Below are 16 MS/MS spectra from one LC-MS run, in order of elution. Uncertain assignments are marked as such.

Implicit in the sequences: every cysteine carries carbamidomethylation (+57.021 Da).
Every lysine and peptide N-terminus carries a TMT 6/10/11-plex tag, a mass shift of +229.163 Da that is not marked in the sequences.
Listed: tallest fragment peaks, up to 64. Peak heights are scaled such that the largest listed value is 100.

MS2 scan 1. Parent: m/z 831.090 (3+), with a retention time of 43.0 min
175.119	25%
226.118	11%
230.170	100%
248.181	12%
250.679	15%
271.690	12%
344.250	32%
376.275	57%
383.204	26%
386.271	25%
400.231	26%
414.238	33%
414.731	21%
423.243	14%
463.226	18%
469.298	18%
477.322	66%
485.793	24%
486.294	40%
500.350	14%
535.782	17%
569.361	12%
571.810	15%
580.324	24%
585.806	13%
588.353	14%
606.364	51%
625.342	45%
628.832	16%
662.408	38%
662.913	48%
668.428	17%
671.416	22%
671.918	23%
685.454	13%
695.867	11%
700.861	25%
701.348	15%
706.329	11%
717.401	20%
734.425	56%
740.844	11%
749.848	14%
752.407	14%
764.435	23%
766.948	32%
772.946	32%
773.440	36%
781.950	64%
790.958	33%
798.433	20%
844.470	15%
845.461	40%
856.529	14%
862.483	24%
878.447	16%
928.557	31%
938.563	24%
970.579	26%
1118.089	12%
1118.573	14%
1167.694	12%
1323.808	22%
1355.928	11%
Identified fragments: cleaved tag = 230.170 | y2 = 477.322 | y1 = 376.275 | y4 = 734.425 | y3 = 606.364 | y5-NH3 = 845.461 | b5-H2O(2+) = 414.238 | b1 = 386.271 | y5 = 862.483 | b5-NH3(2+) = 414.731 | y4-NH3 = 717.401 | p-H3PO4(3+) = 798.433 | y5-H2O = 844.470 | y3-H2O = 588.353 | b12-H2O(2+) = 749.848 | b5(2+) = 423.243 | b2(2+) = 271.690 | b11-H2O(2+) = 706.329
Candidates:
  RRSTDSSSVS[Phospho]GSLQQETK (prob. 30%)
  RRSTDSSSVSGS[Phospho]LQQETK (prob. 25%)
  RRS[Phospho]TDSSSVSGSLQQETK (prob. 10%)
  RRST[Phospho]DSSSVSGSLQQETK (prob. 5%)
Positional isomers that this scan does not fully resolve.

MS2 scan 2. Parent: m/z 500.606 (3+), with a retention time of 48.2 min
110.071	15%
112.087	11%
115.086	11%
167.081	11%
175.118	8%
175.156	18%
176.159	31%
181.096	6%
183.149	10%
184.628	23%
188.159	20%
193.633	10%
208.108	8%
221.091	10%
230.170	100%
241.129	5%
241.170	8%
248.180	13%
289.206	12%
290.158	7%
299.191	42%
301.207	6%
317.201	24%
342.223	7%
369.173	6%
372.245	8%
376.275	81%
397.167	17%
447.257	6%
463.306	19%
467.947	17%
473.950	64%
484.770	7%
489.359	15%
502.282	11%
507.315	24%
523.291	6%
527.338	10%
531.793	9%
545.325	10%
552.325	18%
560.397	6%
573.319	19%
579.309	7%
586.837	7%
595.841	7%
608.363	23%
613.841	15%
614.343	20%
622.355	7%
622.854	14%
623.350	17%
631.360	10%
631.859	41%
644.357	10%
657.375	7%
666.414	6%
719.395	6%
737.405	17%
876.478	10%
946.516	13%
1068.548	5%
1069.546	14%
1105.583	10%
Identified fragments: cleaved tag = 230.170 | y1 = 376.275 | y2 = 507.315 | y3 = 608.363 | y7(2+) = 552.325 | p-H3PO4(3+) = 467.947 | b1 = 397.167 | y4 = 737.405 | Imm-R-NH3 = 112.087 | y5-NH3 = 876.478 | a3 = 579.309 | y5(2+) = 447.257 | y4-H2O = 719.395 | a1 = 369.173
Candidates:
  S[Phospho]PIRETMK (prob. 99%)
Modifications: phosphorylation on S1
Chemical formula: C56[13C]8H113N14[15N]2O20PS
Source protein: Centrosomal P4.1-associated protein (CPAP, Q9HC77)

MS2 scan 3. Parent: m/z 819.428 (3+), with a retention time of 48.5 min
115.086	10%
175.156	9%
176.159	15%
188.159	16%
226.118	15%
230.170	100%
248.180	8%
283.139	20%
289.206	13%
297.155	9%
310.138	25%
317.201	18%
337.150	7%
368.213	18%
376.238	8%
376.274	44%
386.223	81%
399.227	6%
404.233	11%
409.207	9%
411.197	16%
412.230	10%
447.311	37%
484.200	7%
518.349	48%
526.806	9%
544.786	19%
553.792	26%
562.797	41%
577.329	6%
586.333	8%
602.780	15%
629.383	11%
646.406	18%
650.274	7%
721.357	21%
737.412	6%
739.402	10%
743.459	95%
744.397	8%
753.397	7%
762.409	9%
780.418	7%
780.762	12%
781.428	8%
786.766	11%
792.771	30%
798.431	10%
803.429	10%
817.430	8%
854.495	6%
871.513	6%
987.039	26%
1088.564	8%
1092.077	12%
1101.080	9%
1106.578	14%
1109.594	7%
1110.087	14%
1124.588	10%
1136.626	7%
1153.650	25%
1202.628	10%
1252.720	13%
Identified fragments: cleaved tag = 230.170 | y5 = 743.459 | b2-H3PO4 = 386.223 | y3 = 518.349 | y1 = 376.274 | y2 = 447.311 | y17(2+) = 987.039 | b9-H3PO4(2+) = 553.792 | internal PPD = 310.138 | y9 = 1153.650 | internal PGQ = 283.139 | y4 = 646.406 | b1 = 317.201 | internal PGQQ = 411.197 | internal QP = 226.118 | b9(2+) = 602.780 | b9-H3PO4 = 1106.578 | a1 = 289.206 | y10 = 1252.720 | p-H3PO4(3+) = 786.766 | y4-NH3 = 629.383 | internal PSAR = 412.230 | internal PPDV = 409.207 | internal PQA = 297.155 | b13-H3PO4(2+) = 744.397 | y13(2+) = 781.428 | b4-H2O = 650.274 | b2 = 484.200 | y9-NH3 = 1136.626 | y9(2+) = 577.329 | y6-NH3 = 854.495 | b6-H3PO4(2+) = 399.227 | y6 = 871.513
Candidates:
  SS[Phospho]PSARPPDVPGQQPQAAK (prob. 95%)
Modifications: phosphorylation on S2
Chemical formula: C97[13C]8H173N28[15N]2O35P
Source protein: E3 ubiquitin-protein ligase ZFP91 (ZFP91, Q96JP5)

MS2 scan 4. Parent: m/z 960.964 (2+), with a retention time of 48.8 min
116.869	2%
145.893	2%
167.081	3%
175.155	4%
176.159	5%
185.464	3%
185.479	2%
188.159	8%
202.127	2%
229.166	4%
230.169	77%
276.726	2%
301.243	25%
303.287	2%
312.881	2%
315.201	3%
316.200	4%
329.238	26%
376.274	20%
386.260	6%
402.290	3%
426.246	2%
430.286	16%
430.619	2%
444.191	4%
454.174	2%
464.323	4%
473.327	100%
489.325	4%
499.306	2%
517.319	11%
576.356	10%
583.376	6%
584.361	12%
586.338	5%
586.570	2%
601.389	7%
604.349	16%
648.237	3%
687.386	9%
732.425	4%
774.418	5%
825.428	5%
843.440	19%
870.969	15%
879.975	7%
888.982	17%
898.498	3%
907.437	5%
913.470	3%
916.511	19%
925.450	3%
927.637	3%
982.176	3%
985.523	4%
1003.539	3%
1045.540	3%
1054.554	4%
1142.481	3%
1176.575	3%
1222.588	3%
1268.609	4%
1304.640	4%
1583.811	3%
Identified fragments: y2 = 473.327 | cleaved tag = 230.169 | b1 = 329.238 | a1 = 301.243 | y1 = 376.274 | y6 = 916.511 | b4 = 604.349 | b2 = 430.286 | y3-NH3 = 584.361 | b3 = 517.319 | a4 = 576.356 | b5-CH4SO = 687.386 | y3 = 601.389 | y3-H2O = 583.376 | b4-H2O = 586.338 | b7-H3PO4 = 907.437 | b6-CH4SO = 774.418 | y7-H3PO4 = 985.523 | internal PSMQ = 444.191 | a3 = 489.325 | y4 = 732.425 | y6-H2O = 898.498 | a2 = 402.290 | b3-H2O = 499.306
Candidates:
  VTSSM[Oxidation]SS[Phospho]PSMQPK (prob. 50%)
  VTSSM[Oxidation]S[Phospho]SPSMQPK (prob. 45%)
Positional isomers that this scan does not fully resolve.
Source protein: Liprin-alpha-1 (PPFIA1, Q13136)

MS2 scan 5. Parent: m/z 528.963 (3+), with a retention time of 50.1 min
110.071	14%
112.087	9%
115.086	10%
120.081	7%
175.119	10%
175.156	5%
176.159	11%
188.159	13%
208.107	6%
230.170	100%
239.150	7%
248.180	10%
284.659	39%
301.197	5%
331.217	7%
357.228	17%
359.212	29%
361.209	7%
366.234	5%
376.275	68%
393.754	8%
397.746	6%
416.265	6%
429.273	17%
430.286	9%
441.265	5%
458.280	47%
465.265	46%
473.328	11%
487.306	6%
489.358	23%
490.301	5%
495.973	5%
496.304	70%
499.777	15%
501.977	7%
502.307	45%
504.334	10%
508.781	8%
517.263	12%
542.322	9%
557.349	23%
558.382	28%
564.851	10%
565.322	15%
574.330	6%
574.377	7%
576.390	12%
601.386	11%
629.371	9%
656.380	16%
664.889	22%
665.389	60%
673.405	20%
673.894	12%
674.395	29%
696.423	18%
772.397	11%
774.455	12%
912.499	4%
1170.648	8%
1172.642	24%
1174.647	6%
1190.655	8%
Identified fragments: cleaved tag = 230.170 | p-H3PO4(3+) = 496.304 | y1 = 376.275 | b2 = 458.280 | b6(2+) = 465.265 | b1 = 359.212 | y3-H3PO4 = 558.382 | y2 = 489.358 | b3 = 557.349 | y4-H3PO4 = 673.405 | b4-NH3 = 696.423 | b4(2+) = 357.228 | b7-H3PO4(2+) = 499.777 | y5-H3PO4 = 774.455 | y8-H3PO4(2+) = 564.851 | Imm-R-NH3 = 112.087 | a2 = 430.286 | a1 = 331.217 | b6-NH3 = 912.499
Candidates:
  EVVRTDS[Phospho]LK (prob. 90%)
  EVVRT[Phospho]DSLK (prob. 5%)
Positional isomers that this scan does not fully resolve.
Modifications: phosphorylation on S7
Chemical formula: C60[13C]8H120N15[15N]2O23P

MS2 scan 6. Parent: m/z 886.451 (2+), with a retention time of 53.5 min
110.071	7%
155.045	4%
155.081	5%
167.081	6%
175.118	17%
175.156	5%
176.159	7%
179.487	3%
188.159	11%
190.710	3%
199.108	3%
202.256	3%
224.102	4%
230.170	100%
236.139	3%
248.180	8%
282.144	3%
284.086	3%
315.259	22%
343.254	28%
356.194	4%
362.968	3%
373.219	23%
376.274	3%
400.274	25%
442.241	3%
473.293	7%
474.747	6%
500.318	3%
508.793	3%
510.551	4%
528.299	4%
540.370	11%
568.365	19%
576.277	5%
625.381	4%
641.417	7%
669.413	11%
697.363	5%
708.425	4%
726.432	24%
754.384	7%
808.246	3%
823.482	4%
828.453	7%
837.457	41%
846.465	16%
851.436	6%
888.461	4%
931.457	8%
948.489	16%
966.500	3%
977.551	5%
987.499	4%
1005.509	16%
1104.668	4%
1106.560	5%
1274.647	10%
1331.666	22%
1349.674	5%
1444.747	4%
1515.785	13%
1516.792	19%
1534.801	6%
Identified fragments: cleaved tag = 230.170 | p-H3PO4(2+) = 837.457 | b1 = 343.254 | b2 = 400.274 | b6 = 726.432 | y3 = 373.219 | a1 = 315.259 | y15-H3PO4 = 1331.666 | b4 = 568.365 | y1 = 175.118 | y11-H3PO4 = 1005.509 | y10-H3PO4 = 948.489 | b5 = 669.413 | a4 = 540.370 | y14-H3PO4 = 1274.647 | a5 = 641.417 | y8-H3PO4 = 754.384 | y10-H3PO4(2+) = 474.747 | y9-H3PO4 = 851.436 | y12-H3PO4 = 1106.560 | y7-H3PO4 = 697.363 | internal GP = 155.081 | b9 = 977.551 | b6-H2O = 708.425 | b7 = 823.482 | y3-NH3 = 356.194 | y4-H3PO4 = 442.241 | internal PT = 199.108
Candidates:
  LGPATGPPGPSAS[Phospho]PTR (prob. 90%)
  LGPATGPPGPS[Phospho]ASPTR (prob. 5%)
Positional isomers that this scan does not fully resolve.
Modifications: phosphorylation on S13
Chemical formula: C71[13C]4H124N20[15N]O26P
Source protein: Palmitoyltransferase ZDHHC8 (ZDHHC8, Q9ULC8)

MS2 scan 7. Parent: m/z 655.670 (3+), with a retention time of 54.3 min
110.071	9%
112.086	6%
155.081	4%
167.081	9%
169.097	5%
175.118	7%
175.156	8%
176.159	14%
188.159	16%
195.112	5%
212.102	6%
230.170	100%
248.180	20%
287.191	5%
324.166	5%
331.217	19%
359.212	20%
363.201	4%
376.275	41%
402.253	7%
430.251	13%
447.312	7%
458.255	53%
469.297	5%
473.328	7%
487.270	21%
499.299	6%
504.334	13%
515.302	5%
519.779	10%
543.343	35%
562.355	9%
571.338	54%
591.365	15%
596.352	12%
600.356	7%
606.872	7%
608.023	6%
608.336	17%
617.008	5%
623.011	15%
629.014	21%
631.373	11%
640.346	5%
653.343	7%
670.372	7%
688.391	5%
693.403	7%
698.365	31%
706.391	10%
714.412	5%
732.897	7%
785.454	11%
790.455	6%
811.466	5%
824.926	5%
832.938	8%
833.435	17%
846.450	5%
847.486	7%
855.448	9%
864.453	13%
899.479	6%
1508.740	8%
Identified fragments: cleaved tag = 230.170 | y1 = 376.275 | b5 = 698.365 | b3 = 487.270 | b1 = 359.212 | a1 = 331.217 | p-H3PO4(3+) = 623.011 | b2 = 430.251 | y3-H3PO4 = 631.373 | b8(2+) = 519.779 | y2 = 562.355 | b11-H3PO4(2+) = 653.343 | a5 = 670.372 | a2 = 402.253 | Imm-R-NH3 = 112.086
Candidates:
  EAGPNPSRPTS[Phospho]WK (prob. 60%)
  EAGPNPS[Phospho]RPTSWK (prob. 25%)
  EAGPNPSRPT[Phospho]SWK (prob. 10%)
Positional isomers that this scan does not fully resolve.
Source protein: SAFB-like transcription modulator (SLTM, Q9NWH9)

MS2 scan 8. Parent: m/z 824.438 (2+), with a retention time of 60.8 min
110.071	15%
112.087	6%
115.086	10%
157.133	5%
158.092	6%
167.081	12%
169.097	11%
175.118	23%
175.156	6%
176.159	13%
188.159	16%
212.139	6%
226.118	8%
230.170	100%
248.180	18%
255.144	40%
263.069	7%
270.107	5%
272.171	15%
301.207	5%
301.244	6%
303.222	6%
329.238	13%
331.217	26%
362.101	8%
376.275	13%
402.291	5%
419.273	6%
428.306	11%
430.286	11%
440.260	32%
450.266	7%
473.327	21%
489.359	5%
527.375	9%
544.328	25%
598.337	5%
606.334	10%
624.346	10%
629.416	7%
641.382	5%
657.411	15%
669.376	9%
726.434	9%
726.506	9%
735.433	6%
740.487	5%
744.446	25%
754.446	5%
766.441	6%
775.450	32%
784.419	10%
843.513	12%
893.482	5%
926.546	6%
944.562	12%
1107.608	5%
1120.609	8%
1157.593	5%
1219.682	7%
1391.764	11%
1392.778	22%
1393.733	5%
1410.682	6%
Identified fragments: cleaved tag = 230.170 | y2-NH3 = 255.144 | p-H3PO4(2+) = 775.450 | y4 = 440.260 | b1 = 331.217 | b3 = 544.328 | b5 = 744.446 | y1 = 175.118 | y2 = 272.171 | b4 = 657.411 | b6 = 843.513 | b2 = 430.286 | internal PA = 169.097 | y6 = 624.346 | y6-H2O = 606.334 | b5-H2O = 726.434 | y11-H3PO4 = 1120.609 | a4 = 629.416 | y12-H3PO4 = 1219.682 | Imm-R-NH3 = 112.087 | a1 = 303.222 | y1-NH3 = 158.092 | b7-H3PO4 = 926.546 | y9-H3PO4 = 893.482 | a2 = 402.291
Candidates:
  TVNLSVT[Phospho]PSPAPR (prob. 90%)
  TVNLSVTPS[Phospho]PAPR (prob. 10%)
Positional isomers that this scan does not fully resolve.
Modifications: phosphorylation on T7
Chemical formula: C66[13C]4H120N18[15N]O24P
Source protein: Phosphatase and actin regulator 4 (PHACTR4, Q8IZ21)

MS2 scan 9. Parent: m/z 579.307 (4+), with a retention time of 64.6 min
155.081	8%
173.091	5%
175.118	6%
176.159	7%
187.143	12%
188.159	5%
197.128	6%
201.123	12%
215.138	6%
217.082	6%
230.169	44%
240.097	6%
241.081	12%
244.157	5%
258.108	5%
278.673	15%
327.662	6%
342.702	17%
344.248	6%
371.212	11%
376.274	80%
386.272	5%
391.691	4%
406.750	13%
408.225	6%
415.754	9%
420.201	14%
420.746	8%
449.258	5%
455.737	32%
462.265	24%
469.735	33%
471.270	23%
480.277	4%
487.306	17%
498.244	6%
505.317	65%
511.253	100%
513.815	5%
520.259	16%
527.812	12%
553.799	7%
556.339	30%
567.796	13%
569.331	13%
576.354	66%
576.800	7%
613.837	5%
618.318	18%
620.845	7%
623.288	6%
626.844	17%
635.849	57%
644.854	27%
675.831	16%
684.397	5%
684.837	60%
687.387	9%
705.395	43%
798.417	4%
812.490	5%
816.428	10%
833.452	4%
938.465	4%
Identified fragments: b7-H2O(2+) = 511.253 | y1 = 376.274 | y3 = 576.354 | y2 = 505.317 | b10(2+) = 684.837 | b10-H3PO4(2+) = 635.849 | cleaved tag = 230.169 | y4 = 705.395 | b6(2+) = 469.735 | b3-H3PO4 = 556.339 | b7-H3PO4(2+) = 471.270 | b9-H2O(2+) = 618.318 | b4-H3PO4(2+) = 342.702 | y2-H2O = 487.306 | b7(2+) = 520.259 | b10-H2O(2+) = 675.831 | b3-H3PO4(2+) = 278.673 | b5(2+) = 420.201 | b8-H2O(2+) = 567.796 | internal VT = 201.123 | internal TL-CO = 187.143 | b8-H3PO4(2+) = 527.812 | b5-H3PO4(2+) = 371.212 | y5-NH3 = 816.428 | y4-H2O = 687.387 | b6-H3PO4(2+) = 420.746 | b8(2+) = 576.800 | internal TL = 215.138 | internal QE-H2O = 240.097 | internal TL-H2O = 197.128 | y5-H2O(2+) = 408.225 | b3(2+) = 327.662 | internal TD = 217.082 | b1 = 386.272 | internal QE = 258.108 | b4-H3PO4 = 684.397 | y2-H2O(2+) = 244.157 | y5 = 833.452 | b4(2+) = 391.691 | b6 = 938.465
Candidates:
  RS[Phospho]TQGVTLTDLQEAEK (prob. 50%)
  RST[Phospho]QGVTLTDLQEAEK (prob. 45%)
Positional isomers that this scan does not fully resolve.
Source protein: Protein phosphatase 1 regulatory subunit 12A (PPP1R12A, O14974)

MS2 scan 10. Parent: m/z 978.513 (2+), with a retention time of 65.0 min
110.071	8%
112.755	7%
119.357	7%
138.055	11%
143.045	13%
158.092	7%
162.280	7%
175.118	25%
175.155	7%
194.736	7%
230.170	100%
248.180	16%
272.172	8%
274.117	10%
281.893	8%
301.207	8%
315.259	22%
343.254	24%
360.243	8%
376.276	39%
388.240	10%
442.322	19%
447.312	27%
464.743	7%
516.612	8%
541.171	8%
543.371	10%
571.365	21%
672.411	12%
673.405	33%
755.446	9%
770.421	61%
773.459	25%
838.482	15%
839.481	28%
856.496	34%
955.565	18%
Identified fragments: cleaved tag = 230.170 | y1 = 376.276 | b6-CH4SO = 856.496 | y4 = 673.405 | y6-H3PO4 = 839.481 | y2 = 447.312 | b5 = 773.459 | b1 = 343.254 | a1 = 315.259 | b3 = 571.365 | b2 = 442.322 | b7-CH4SO = 955.565 | b4 = 672.411 | a3 = 543.371 | b5-H2O = 755.446
Candidates:
  LVETTM[Oxidation]VPS[Phospho]PEAK (prob. 99%)
Modifications: oxidation on M6 and phosphorylation on S9
Chemical formula: C77[13C]8H145N16[15N]2O29PS
Source protein: Nuclear factor erythroid 2-related factor 2 (NFE2L2, Q16236)

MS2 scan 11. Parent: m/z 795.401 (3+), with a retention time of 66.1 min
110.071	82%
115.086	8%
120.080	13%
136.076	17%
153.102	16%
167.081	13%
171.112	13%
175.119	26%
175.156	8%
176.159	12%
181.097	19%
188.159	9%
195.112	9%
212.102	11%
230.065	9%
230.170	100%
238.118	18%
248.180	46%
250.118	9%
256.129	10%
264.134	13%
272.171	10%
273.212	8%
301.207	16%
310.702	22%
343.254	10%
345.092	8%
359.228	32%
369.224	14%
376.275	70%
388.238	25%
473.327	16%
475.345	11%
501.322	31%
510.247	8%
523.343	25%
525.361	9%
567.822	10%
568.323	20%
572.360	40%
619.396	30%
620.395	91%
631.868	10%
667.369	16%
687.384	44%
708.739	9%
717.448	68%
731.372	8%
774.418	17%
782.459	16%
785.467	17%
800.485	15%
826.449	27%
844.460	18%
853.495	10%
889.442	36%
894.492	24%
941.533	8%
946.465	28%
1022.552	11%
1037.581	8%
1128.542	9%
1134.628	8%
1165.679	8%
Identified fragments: cleaved tag = 230.170 | y3 = 620.395 | y1 = 376.275 | y4 = 717.448 | b4 = 572.360 | y4(2+) = 359.228 | b3 = 501.322 | y2 = 523.343 | b2 = 388.238 | y3(2+) = 310.702 | internal GPT-H2O = 238.118 | b1 = 301.207 | a3 = 473.327 | y5-H3PO4 = 800.485 | Imm-F = 120.080 | internal GPT = 256.129 | a1 = 273.212
Candidates:
  ASIANSDGPTAGSQT[Phospho]PPFK (prob. 60%)
  ASIANS[Phospho]DGPTAGSQTPPFK (prob. 30%)
Positional isomers that this scan does not fully resolve.
Source protein: Phosphatase and actin regulator 2 (PHACTR2, O75167)

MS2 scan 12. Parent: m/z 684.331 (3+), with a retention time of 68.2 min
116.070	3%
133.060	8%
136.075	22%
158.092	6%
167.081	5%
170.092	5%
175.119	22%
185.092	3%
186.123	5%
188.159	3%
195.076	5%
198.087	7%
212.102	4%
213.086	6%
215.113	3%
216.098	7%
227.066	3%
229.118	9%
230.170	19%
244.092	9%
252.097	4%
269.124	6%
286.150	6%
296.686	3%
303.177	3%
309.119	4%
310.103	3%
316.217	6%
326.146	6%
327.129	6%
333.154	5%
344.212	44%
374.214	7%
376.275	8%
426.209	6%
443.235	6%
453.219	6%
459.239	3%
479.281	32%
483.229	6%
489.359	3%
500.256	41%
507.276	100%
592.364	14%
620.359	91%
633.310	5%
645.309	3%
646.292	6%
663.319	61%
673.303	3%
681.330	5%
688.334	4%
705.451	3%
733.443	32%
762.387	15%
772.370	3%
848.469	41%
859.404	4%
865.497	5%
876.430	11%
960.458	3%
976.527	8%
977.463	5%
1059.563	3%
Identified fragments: b2 = 507.276 | b3 = 620.359 | y6-H3PO4 = 663.319 | b1 = 344.212 | y5-H3PO4 = 500.256 | b5 = 848.469 | a2 = 479.281 | b4 = 733.443 | Imm-Y = 136.075 | y1 = 175.119 | cleaved tag = 230.170 | y7-H3PO4 = 762.387 | a3 = 592.364 | y8-H3PO4 = 876.430 | internal LD = 229.118 | internal DQ = 244.092 | b6 = 976.527 | y3 = 374.214 | internal TN-H2O = 198.087 | internal TN = 216.098 | y4-H3PO4 = 443.235 | y2-NH3 = 286.150 | y1-NH3 = 158.092 | a1 = 316.217 | y2 = 303.177 | b7-H2O = 1059.563 | a4 = 705.451
Candidates:
  NYILDQTNVYGS[Phospho]AQR (prob. 99%)
Modifications: phosphorylation on S12
Chemical formula: C83[13C]4H137N23[15N]O31P
Source protein: Heterogeneous nuclear ribonucleoprotein U-like protein 1 (HNRNPUL1, Q9BUJ2)

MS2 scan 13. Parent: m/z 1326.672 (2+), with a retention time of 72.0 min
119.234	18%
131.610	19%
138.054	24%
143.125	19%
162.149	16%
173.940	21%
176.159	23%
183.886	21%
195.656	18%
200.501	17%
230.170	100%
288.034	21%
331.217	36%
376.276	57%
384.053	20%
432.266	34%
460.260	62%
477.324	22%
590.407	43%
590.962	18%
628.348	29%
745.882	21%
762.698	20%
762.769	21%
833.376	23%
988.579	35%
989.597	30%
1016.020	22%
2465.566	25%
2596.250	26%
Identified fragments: cleaved tag = 230.170 | b2 = 460.260 | y1 = 376.276 | y3 = 590.407 | b1 = 331.217 | y7 = 988.579 | a2 = 432.266 | b4 = 628.348 | y2 = 477.324
Candidates:
  TEPACVS[Phospho]PIQNSAPVSDLTK (prob. 75%)
  TEPACVSPIQNS[Phospho]APVSDLTK (prob. 15%)
Positional isomers that this scan does not fully resolve.
Source protein: Zinc finger protein basonuclin-2 (BNC2, Q6ZN30)

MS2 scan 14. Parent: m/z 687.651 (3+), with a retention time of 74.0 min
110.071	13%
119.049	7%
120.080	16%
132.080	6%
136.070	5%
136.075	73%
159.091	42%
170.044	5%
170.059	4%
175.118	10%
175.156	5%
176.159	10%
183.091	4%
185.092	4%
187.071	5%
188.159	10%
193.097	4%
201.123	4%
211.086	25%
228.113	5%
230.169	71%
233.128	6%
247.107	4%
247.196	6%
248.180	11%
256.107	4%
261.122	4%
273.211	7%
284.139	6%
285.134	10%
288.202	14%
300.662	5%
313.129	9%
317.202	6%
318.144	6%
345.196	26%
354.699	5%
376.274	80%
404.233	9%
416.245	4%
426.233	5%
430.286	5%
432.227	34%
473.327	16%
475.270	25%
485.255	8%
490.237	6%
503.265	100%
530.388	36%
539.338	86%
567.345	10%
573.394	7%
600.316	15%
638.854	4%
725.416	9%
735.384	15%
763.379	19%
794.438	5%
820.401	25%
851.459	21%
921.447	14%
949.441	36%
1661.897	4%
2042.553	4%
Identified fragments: b3 = 503.265 | y2 = 539.338 | y1 = 376.274 | Imm-Y = 136.075 | cleaved tag = 230.169 | Imm-W = 159.091 | b7 = 949.441 | b2 = 432.227 | b1 = 345.196 | a3 = 475.270 | b6 = 820.401 | y5-H3PO4 = 851.459 | b5 = 763.379 | b4 = 600.316 | a5 = 735.384 | a7 = 921.447 | a2 = 404.233 | y3 = 725.416 | b3-H2O = 485.255 | internal PY-CO = 233.128 | a1 = 317.202 | internal PYG = 318.144 | y5-H3PO4(2+) = 426.233 | y4-H3PO4 = 794.438 | y3-NH3(2+) = 354.699 | internal GE = 187.071 | internal PY = 261.122
Candidates:
  DSAPYGEYGS[Phospho]WYK (prob. 90%)
  DSAPYGEY[Phospho]GSWYK (prob. 10%)
Positional isomers that this scan does not fully resolve.
Modifications: phosphorylation on S10
Chemical formula: C87[13C]8H132N17[15N]2O30P
Source protein: Kinesin light chain 2 (KLC2, Q9H0B6)

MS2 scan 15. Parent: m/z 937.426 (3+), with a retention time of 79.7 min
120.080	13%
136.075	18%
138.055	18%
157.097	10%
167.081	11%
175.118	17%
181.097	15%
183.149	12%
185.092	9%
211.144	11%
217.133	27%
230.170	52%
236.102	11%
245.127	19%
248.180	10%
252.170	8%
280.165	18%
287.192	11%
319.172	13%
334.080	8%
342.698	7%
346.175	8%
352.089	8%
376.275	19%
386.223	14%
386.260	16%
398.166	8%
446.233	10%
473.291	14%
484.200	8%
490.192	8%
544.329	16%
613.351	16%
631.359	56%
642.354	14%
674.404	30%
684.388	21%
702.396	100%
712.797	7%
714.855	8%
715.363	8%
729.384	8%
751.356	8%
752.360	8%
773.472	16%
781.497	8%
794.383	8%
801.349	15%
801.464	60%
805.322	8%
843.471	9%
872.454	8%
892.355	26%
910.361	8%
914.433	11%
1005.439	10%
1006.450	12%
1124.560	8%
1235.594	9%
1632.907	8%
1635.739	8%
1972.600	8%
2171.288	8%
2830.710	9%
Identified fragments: b6 = 702.396 | b7 = 801.464 | b5 = 631.359 | cleaved tag = 230.170 | a6 = 674.404 | internal PF-CO = 217.133 | y8-H3PO4 = 892.355 | b6-H2O = 684.388 | internal PF = 245.127 | y1 = 175.118 | a7 = 773.472 | b5-H2O = 613.351 | b2 = 386.260 | b4 = 544.329 | b3 = 473.291 | Imm-F = 120.080 | y3 = 319.172 | y9-H3PO4 M+1 = 1006.450 | internal PL-CO = 183.149 | b1 = 287.192 | internal PS-H2O = 167.081 | internal PL = 211.144 | internal PS-CO = 157.097 | y9-H3PO4 = 1005.439 | internal PS = 185.092 | internal PFT = 346.175 | internal PSS[Phospho]-H2O = 334.080 | internal PSS[Phospho] = 352.089 | y7-H3PO4 = 805.322
Candidates:
  GVSASAVPFTPSS[Phospho]PLLSCS[Phospho]QEGSR (prob. 55%)
  GVSASAVPFTPS[Phospho]SPLLSCS[Phospho]QEGSR (prob. 15%)
  GVSASAVPFTPSS[Phospho]PLLS[Phospho]CSQEGSR (prob. 15%)
Positional isomers that this scan does not fully resolve.
Source protein: ARF GTPase-activating protein GIT1 (GIT1, Q9Y2X7)

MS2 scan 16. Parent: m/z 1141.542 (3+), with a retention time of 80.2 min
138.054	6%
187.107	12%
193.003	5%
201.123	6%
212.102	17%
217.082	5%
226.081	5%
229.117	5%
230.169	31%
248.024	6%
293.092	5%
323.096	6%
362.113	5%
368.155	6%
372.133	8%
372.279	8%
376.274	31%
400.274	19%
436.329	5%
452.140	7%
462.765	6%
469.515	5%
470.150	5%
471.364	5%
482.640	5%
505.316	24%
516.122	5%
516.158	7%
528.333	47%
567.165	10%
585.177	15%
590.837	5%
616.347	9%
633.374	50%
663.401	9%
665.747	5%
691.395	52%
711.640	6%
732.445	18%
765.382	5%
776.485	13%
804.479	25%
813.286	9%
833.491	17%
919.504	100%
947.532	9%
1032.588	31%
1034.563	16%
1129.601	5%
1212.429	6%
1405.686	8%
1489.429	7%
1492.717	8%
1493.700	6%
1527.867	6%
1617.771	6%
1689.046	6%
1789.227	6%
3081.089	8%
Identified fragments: b6 = 919.504 | b4 = 691.395 | y3 = 633.374 | b3 = 528.333 | cleaved tag = 230.169 | y1 = 376.274 | b7 = 1032.588 | b5 = 804.479 | y2 = 505.316 | b2 = 400.274 | y4 = 732.445 | y5 = 833.491 | internal PN = 212.102 | y7 = 1034.563 | a5 = 776.485 | internal VS = 187.107 | y3-NH3 = 616.347 | a4 = 663.401 | y6 = 947.532 | y10 = 1405.686 | internal PNC = 372.133 | y11 = 1492.717 | a2 = 372.279 | internal LS = 201.123 | internal ID = 229.117 | internal NCS = 362.113 | internal SE = 217.082
Candidates:
  GIQYIDLSS[Phospho]DSEDVVSPNCSNTVQEK (prob. 35%)
  GIQYIDLS[Phospho]SDSEDVVSPNCSNTVQEK (prob. 35%)
  GIQYIDLSSDS[Phospho]EDVVSPNCSNTVQEK (prob. 20%)
  GIQYIDLSSDSEDVVS[Phospho]PNCSNTVQEK (prob. 5%)
Positional isomers that this scan does not fully resolve.
Source protein: SWI/SNF-related matrix-associated actin-dependent regulator of chromatin subfamily A containing DEAD/H box 1 (SMARCAD1, Q9H4L7)

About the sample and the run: The analysed material came from Homo sapiens. Conditions of this sample: material: biliary tract cancer cells; strain: KKU-100; time: 30 min; extract: Fe(III)-IMAC phosphopeptide enrichment. The protease here was trypsin. Spectra were acquired on Q Exactive.